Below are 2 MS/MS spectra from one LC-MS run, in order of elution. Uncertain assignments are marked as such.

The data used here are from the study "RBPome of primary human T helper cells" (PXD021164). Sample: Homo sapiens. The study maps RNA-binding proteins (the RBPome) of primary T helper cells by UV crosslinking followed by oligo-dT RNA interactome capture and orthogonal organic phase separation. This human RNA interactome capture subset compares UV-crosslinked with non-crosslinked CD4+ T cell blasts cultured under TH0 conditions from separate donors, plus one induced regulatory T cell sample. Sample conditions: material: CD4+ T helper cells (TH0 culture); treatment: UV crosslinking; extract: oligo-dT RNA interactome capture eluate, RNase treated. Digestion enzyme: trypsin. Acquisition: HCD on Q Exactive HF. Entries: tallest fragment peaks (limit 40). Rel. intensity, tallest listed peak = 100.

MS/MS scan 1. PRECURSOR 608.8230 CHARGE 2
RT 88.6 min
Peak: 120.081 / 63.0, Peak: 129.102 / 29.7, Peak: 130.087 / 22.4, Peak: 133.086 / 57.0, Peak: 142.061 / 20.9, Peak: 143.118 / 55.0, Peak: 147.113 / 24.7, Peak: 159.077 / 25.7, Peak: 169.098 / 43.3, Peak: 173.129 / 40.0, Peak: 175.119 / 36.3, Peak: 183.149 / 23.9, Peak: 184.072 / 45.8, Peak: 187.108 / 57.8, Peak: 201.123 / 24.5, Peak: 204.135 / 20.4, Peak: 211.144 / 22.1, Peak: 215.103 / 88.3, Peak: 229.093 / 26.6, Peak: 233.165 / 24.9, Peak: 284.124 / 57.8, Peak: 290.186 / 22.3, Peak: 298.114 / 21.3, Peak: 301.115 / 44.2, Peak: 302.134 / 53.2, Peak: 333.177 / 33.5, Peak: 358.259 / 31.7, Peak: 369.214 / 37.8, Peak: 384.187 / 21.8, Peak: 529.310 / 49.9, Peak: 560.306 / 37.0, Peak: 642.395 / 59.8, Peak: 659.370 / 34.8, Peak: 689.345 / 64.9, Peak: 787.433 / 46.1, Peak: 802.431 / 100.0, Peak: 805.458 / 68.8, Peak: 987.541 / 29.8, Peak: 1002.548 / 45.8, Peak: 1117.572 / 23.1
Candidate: VDSLLENLE[Carbamidomethyl]K (prob. 75%)
Measured neutral mass: 1215.631 Da
Ions assigned:
m/z 129.10: y(1)-H2O
m/z 130.09: y(1)-NH3
m/z 147.11: y(1)
m/z 187.11: a(2)
m/z 215.10: b(2)
m/z 284.12: b(3)-H2O
m/z 302.13: b(3)
m/z 333.18: y(2)
m/z 560.31: y(4)
m/z 689.35: y(5)
m/z 802.43: y(6)
m/z 1002.55: y(8)
m/z 1117.57: y(9)

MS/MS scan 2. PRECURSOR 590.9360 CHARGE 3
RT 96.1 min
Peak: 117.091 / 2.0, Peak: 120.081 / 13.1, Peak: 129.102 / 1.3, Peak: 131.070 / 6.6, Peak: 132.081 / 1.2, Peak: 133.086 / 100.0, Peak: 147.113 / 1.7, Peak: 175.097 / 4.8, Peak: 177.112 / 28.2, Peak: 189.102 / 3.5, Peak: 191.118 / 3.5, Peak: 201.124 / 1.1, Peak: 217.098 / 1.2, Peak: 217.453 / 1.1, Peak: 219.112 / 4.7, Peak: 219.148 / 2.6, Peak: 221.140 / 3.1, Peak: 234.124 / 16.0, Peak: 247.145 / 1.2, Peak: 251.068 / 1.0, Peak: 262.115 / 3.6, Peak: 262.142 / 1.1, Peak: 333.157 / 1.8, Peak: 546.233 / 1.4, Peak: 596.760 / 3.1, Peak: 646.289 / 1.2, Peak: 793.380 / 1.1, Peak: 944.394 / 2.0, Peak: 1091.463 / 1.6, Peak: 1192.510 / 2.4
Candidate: [Carbamidomethyl]-GFAFVTFDDHDTVDK (prob. 70%)
Measured neutral mass: 1769.786 Da
Ions assigned:
m/z 120.08: imm. F
m/z 129.10: y(1)-H2O
m/z 147.11: y(1)
m/z 234.12: a(2)
m/z 262.12: b(2)
m/z 262.14: y(2)
m/z 333.16: b(3)
m/z 546.23: y(9)++
m/z 596.76: y(10)++
m/z 646.29: y(11)++
m/z 944.39: y(8)
m/z 1091.46: y(9)
m/z 1192.51: y(10)